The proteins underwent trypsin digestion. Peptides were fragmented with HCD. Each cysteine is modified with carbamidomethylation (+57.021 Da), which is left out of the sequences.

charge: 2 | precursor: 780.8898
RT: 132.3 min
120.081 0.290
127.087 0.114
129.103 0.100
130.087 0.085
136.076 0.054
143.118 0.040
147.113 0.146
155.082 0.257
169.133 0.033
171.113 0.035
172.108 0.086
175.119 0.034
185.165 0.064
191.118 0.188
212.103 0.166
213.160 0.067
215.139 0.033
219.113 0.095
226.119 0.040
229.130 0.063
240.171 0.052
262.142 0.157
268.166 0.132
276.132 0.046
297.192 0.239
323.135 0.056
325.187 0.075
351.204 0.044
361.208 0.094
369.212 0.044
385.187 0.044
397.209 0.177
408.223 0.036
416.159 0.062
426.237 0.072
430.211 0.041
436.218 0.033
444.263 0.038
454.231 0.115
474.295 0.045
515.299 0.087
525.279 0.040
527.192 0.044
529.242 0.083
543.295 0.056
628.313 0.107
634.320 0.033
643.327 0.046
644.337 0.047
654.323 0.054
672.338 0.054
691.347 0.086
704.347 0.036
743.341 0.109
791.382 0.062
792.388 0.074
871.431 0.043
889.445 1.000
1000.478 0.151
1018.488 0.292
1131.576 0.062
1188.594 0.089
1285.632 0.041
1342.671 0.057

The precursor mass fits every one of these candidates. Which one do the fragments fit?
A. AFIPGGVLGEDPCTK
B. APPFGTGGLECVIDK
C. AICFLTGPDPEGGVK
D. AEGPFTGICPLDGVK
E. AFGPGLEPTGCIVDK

E (AFGPGLEPTGCIVDK). Matched b and y ion counts: 5 for A, 5 for B, 1 for C, 1 for D and 19 for E.

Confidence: near certain, 99%
Marked peaks: imm. F (120.081), int GP-CO (127.087), y1-H2O+ (129.103), y1-NH3+ (130.087), int GL-CO (143.118), y1+ (147.113), int GP (155.082), int GL (171.113), int IV-CO (185.165), a2+ (191.118), int GPG (212.103), int IV (213.160), b2+ (219.113), y2+ (262.142), int PGL (268.166), b3+ (276.132), int GPGL (325.187), y3+ (361.208), int PGLE (397.209), int PTGC (416.159), b5+ (430.211), y8-H2O++ (436.218), y4+ (474.295), a6+ (515.299), b6-H2O+ (525.279), int PTGCI (529.242), b6+ (543.295), int PTGCIV (628.313), y5+ (634.320), y12++ (643.327), a7+ (644.337), b7-H2O+ (654.323), b7+ (672.338), y6+ (691.347), y7+ (792.388), y8-H2O+ (871.431), y8+ (889.445), y9-H2O+ (1000.478), y9+ (1018.488), y10+ (1131.576), y11+ (1188.594), y12+ (1285.632), y13+ (1342.671)